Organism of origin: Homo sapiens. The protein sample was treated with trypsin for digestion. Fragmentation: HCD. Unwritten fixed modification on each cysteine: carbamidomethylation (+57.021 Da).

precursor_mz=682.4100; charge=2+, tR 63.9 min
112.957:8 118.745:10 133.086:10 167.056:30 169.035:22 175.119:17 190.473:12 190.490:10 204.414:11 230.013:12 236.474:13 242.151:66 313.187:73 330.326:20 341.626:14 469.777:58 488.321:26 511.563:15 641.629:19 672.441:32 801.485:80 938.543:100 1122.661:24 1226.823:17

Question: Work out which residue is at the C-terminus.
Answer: Arginine, R.

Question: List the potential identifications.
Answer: LQALHEAILSIR
Confidence: very high

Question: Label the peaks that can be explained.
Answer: 175.12 -> y(1) | 488.32 -> y(4) | 672.44 -> y(6) | 801.49 -> y(7) | 938.54 -> y(8) | 469.78 -> y(8)²⁺ | 1122.66 -> y(10) | 242.15 -> b(2) | 313.19 -> b(3)

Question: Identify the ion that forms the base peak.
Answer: What appears at m/z 938.543 is y(8), namely the last 8 residues (HEAILSIR), charge 1+.

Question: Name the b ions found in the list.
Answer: b2 and b3.

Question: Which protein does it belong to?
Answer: Oxysterol-binding protein-related protein 5 (OSBPL5, Q9H0X9), residues 815 to 826.

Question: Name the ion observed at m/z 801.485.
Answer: The ion y(7) accounts for m/z 801.485: the last 7 residues (EAILSIR), charge 1+.